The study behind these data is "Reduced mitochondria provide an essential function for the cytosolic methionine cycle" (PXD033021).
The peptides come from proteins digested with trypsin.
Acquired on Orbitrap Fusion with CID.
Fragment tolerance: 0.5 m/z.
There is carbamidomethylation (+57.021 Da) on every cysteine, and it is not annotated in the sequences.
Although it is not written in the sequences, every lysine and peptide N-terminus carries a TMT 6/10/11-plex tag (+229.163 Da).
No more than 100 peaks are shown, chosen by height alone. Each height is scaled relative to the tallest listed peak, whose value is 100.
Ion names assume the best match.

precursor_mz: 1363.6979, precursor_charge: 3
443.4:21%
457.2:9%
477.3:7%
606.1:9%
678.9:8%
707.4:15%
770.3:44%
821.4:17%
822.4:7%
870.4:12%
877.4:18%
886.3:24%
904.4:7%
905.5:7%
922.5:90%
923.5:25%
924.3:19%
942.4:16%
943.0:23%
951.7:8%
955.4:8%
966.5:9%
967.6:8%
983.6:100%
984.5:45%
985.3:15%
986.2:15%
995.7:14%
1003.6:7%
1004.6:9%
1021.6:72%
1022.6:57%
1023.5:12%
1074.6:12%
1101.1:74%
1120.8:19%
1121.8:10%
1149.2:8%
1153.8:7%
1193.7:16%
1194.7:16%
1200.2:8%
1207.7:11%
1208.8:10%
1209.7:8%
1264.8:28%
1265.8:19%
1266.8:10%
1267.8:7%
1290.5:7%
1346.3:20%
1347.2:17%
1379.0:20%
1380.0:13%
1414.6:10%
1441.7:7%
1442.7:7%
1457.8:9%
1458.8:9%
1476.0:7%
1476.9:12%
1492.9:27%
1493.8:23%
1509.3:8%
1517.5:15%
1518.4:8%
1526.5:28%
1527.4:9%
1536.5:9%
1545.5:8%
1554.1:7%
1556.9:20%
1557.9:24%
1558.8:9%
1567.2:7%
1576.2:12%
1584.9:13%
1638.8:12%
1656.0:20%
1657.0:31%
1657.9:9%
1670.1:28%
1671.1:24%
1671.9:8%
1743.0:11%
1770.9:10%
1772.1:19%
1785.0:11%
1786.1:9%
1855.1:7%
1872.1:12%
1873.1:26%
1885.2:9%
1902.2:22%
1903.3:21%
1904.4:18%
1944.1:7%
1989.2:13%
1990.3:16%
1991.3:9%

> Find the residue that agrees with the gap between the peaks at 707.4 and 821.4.
The interval measures 114.0 and matches asparagine (N), residue mass 114.0.

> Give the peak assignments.
477.3 y(2)+ +TK, 707.4 y(4)+ +TE, 821.4 y(5)+ +N, 922.5 y(6)+ +T, 1021.6 y(7)+ +V, 1120.8 y(8)+ +V, 1207.7 y(9)+ +S, 1264.8 y(10)+ +G, 1492.9 y(12)+ +NN, 1656.0 y(13)+ +Y, 1785.0 y(14)+ +E, 1872.1 y(15)+ +S, 1554.1 y(27)++, 443.4 b(3)+ +AAA, 870.4 b(7)+, 983.6 b(8)+ +L, 1193.7 b(10)+ +PL, 678.9 b(11)++ +Y, 1457.8 b(12)+ +T, 1556.9 b(13)+ +V, 1670.1 b(14)+ +L, 1770.9 b(15)+ +T, 1902.2 b(16)+ +M, 1989.2 b(17)+ +S, 1441.7 b(26)++, 1003.6 y(7)-H2O+, 1476.0 y(12)-NH3+, 1855.1 y(15)-NH3+, 986.2 b(17)-H2O++, 1290.5 b(23)-H2O++, 822.4 y(5)+ isotope, 923.5 y(6)+ isotope, 984.5 b(8)+ isotope, 1121.8 y(8)+ isotope, 1208.8 y(9)+ isotope, 1265.8 y(10)+ isotope, 1458.8 b(12)+ isotope, 1493.8 y(12)+ isotope, 1557.9 b(13)+ isotope, 1671.1 b(14)+ isotope, 1786.1 y(14)+ isotope, 1903.3 b(16)+ isotope, 1990.3 b(17)+ isotope

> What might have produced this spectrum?
AAAPENSLPLYTVLTMSGTASEYNNGSVVTNTETK (prob. 99%)

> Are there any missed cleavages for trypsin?
None present.

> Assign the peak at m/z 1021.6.
m/z 1021.6 is assigned as y(7)+, that is, the last 7 residues (VTNTETK), charge 1+.

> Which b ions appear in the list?
b3, b7, b8, b10, b11, b12, b13, b14, b15, b16, b17 and b26.